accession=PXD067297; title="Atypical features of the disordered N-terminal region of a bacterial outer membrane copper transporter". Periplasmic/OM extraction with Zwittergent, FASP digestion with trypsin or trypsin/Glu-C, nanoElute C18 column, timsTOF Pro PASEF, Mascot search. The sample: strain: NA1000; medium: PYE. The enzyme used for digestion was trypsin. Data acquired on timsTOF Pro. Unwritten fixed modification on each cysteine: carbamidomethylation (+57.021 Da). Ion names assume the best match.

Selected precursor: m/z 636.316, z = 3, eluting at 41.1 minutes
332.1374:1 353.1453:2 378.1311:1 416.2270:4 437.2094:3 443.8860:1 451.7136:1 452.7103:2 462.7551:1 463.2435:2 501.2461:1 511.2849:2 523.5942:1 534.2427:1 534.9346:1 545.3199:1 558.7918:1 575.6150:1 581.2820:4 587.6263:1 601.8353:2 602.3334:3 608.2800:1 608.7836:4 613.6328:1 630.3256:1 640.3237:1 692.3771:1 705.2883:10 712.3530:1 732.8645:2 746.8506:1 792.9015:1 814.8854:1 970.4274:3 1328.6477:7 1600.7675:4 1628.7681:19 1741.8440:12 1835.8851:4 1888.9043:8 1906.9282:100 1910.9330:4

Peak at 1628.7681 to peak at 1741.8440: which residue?
A difference of 113.0759 is observed; it matches leucine or isoleucine (L/I), residue mass 113.0841.

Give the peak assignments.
[(353.1453, "b7++"), (416.2270, "y3"), (511.2849, "int(PVSVQ)"), (601.8353, "y10++"), (602.3334, "y10++ M+1"), (608.2800, "b12++"), (692.3771, "y5"), (705.2883, "b7"), (792.9015, "y13++"), (814.8854, "b15++"), (970.4274, "b10-H2O"), (1328.6477, "b13"), (1600.7675, "a15"), (1628.7681, "b15"), (1741.8440, "b16"), (1835.8851, "y16"), (1906.9282, "prec")]

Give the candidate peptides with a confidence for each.
AGGHMNHPVSVQLYHLF - 0.99

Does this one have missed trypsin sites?
None were missed.

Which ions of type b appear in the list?
b7, b12, b13, b15 and b16.

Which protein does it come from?
Alpha/beta hydrolase family protein (CCNA_01943, A0A0H3C8L2), residues 37 to 53.

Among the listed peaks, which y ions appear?
y3, y5, y10, y13 and y16.